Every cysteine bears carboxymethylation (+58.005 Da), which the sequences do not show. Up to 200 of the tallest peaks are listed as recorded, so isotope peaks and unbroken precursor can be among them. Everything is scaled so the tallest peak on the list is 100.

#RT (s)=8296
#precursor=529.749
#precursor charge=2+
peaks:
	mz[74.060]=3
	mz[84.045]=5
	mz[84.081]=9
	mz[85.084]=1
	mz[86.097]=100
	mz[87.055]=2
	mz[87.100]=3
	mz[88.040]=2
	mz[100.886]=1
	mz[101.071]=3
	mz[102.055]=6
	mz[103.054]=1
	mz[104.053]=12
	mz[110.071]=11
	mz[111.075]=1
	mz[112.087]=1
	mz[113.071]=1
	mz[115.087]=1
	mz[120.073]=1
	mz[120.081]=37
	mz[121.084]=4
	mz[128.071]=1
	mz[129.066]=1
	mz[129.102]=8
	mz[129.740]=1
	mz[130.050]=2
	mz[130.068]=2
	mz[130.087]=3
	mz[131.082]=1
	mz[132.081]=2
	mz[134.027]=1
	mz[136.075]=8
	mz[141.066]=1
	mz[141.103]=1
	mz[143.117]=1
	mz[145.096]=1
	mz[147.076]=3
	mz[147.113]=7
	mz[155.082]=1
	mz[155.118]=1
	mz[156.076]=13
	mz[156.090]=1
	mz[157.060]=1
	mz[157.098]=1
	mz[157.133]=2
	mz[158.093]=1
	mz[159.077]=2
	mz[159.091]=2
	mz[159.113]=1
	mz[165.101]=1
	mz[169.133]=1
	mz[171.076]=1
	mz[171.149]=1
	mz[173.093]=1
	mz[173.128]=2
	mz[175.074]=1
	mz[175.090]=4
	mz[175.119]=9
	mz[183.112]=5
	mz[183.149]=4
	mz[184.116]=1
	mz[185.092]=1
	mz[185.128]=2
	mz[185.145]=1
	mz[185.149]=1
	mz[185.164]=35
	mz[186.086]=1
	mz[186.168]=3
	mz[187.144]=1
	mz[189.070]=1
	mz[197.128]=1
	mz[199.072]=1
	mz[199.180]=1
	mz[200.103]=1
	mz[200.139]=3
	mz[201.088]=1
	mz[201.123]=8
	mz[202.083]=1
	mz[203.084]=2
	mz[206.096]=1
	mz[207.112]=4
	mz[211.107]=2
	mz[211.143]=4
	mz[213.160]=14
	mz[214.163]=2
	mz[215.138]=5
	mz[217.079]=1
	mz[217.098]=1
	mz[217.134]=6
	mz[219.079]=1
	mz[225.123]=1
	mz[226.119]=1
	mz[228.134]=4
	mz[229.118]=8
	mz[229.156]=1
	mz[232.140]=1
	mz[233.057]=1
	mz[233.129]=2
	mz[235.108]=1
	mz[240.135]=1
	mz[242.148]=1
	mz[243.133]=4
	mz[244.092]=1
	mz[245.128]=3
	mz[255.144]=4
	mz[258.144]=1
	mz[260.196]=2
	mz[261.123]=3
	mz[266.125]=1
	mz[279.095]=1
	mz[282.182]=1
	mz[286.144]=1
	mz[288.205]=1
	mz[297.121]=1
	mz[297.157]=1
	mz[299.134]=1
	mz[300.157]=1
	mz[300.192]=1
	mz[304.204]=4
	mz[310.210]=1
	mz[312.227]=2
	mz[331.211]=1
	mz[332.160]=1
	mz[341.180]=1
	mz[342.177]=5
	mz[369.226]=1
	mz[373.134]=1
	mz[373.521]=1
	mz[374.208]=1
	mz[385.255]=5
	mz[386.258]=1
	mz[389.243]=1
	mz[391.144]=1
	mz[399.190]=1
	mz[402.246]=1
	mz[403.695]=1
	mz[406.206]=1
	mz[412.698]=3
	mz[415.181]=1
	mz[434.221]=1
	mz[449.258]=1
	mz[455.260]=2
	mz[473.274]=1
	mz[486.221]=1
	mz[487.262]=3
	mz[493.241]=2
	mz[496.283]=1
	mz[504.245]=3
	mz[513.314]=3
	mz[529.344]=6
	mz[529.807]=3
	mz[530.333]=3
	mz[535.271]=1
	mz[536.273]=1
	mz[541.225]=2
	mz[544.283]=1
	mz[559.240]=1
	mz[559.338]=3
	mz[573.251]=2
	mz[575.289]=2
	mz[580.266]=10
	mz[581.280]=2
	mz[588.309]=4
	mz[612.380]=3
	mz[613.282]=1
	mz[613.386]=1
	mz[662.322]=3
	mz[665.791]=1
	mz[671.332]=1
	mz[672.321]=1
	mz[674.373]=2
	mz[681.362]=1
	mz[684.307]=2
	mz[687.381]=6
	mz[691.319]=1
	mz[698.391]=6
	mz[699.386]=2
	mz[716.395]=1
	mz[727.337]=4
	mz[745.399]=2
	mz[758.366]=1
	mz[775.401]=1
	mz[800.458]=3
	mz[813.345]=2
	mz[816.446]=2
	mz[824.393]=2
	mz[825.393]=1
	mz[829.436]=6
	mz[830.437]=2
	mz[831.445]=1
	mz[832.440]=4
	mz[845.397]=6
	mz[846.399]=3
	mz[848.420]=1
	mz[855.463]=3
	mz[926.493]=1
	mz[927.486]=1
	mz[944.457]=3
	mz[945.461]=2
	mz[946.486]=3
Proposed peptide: FSPFSSSSGR [good, 90%]
Elemental formula: C46H67N13O16
Calculated mass: 1057.4829 Da
Matched intensity: 13%
Bonds covered: 7 of 9
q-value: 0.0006
Observed mass: 1057.483 Da
Order not fixed by the main ion series: F1-S2
Assignments: F immonium at 120.081 | y6 at 580.266 | y1 at 175.119 | F immonium M+1 at 121.084 | y7 at 727.337 | a2 at 207.112 | y8++ at 412.698 | y5 at 493.241 | y8 at 824.393 | y8 M+1 at 825.393 | b2 at 235.108 | b2-H2O at 217.098 | R-NH3 immonium at 112.087 | y2 at 232.140 | y4 at 406.206 | y8-H2O++ at 403.695 | y1-NH3 at 158.093 | b3 at 332.160
Probable second peptide in the scan: IDMGQQPLR (2+, m/z 529.28): b2 at 229.118 | y2 at 288.205 | y3 at 385.255 | y4 at 513.314 | y6 at 698.391 | y7 at 829.436 | y8 at 944.457

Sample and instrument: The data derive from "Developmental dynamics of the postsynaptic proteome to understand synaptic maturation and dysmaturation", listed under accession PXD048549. Species listed for the study: Callithrix jacchus and Mus musculus. Experimental condition: health: normal; time: adult; extract: postsynaptic density fraction. The digest was prepared with trypsin. Acquisition: HCD on Q Exactive HF-X.